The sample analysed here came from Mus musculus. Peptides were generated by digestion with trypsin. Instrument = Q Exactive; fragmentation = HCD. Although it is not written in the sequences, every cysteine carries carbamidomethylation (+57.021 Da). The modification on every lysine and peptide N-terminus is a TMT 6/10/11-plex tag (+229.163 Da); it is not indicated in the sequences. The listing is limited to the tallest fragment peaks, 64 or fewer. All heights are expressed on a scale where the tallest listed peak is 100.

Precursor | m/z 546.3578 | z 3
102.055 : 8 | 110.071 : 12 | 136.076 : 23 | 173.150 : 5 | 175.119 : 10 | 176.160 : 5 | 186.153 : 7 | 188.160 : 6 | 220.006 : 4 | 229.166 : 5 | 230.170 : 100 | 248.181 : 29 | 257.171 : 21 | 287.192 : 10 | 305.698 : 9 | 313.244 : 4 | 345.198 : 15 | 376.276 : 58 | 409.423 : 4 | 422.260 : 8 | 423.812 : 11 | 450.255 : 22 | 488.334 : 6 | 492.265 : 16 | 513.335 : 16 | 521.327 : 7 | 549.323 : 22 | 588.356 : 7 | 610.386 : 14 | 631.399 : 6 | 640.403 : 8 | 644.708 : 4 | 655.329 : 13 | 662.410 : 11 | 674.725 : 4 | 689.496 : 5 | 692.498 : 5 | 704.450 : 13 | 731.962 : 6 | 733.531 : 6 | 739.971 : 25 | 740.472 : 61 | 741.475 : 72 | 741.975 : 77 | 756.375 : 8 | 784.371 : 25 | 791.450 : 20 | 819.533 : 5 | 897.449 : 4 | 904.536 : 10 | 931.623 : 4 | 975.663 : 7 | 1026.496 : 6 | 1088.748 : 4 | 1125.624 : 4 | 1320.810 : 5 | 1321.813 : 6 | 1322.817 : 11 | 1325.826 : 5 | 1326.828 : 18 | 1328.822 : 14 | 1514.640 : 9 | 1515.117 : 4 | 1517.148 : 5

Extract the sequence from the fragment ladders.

The 3+ precursor at m/z 546.3578 corresponds to a neutral mass of 1636.052 Da.

The y series is read from the C-terminus and starts from water plus a proton (19.018):
y1 376.276: +357.258 = K(+229.16)
y2 733.531: +357.255 = K(+229.16)
y4 975.663: +242.132 = a gap, perhaps E + L/I
y5 1088.748: +113.085 = L/I
Last y -> MH+ (whole peptide): 548.31 = a gap, perhaps R + Y, after taking off the terminal +229.16

b-ion series, N-terminus onward, starting at 1.007 (a proton):
b1 287.192: +286.185 = G with the terminal +229.16
b2 450.255: +163.063 = Y
b3 549.323: +99.068 = V
b4 662.410: +113.087 = L/I
b5 791.450: +129.040 = E
b6 904.536: +113.086 = L/I
Remainder from the last b ion to MH+ minus water: 714.51 = possibly K(+229.16) + K(+229.16)

We match the spectrum to GYVIELKK, calculated mass 1636.053 Da. Note that the steps do not separate L from I.

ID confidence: very strong
Annotation:
m/z 102.055: immonium E
m/z 136.076: immonium Y
m/z 230.170: intact tag
m/z 287.192: b1
m/z 376.276: y1
m/z 422.260: a2
m/z 423.812: y3(2+)
m/z 450.255: b2
m/z 488.334: y4(2+)
m/z 521.327: a3
m/z 549.323: b3
m/z 631.399: b7(2+)
m/z 662.410: b4
m/z 733.531: y2
m/z 791.450: b5
m/z 904.536: b6
m/z 975.663: y4
m/z 1088.748: y5